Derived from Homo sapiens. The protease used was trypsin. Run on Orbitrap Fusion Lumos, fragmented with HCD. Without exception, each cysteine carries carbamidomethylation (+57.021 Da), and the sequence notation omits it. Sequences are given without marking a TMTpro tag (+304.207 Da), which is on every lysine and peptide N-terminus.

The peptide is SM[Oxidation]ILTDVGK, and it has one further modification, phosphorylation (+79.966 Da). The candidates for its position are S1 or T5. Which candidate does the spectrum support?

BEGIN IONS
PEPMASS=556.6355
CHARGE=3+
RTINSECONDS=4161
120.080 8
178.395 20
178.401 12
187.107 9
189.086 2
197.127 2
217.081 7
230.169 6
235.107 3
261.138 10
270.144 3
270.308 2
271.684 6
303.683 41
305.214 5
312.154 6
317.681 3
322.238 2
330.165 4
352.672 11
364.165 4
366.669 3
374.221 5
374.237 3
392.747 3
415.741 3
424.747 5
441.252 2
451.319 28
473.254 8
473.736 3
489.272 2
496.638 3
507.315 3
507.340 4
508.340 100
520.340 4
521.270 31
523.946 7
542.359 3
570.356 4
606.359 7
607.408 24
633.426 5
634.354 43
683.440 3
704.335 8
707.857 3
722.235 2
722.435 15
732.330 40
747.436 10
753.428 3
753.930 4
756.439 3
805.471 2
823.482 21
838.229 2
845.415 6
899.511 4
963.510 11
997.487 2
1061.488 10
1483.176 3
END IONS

The modification lies on S1, hence S[Phospho]M[Oxidation]ILTDVGK. Agreement with b3 at 732.330, y5 at 823.482 and b4 at 845.415 is found for S1 but not for T5.

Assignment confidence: 0.99
Identified fragments: 508.340 = y2, 634.354 = b3-98, 732.330 = b3, 521.270 = b2-98, 451.319 = y1, 607.408 = y3, 823.482 = y5, 722.435 = y4, 963.510 = b6-98, 1061.488 = b6, 747.436 = b4-98, 704.335 = a3, 217.081 = internal TD, 312.154 = internal LTD-18, 845.415 = b4, 305.214 = whole tag, 330.165 = internal LTD, 805.471 = y5-18, 997.487 = b6-64, 189.086 = internal TD-28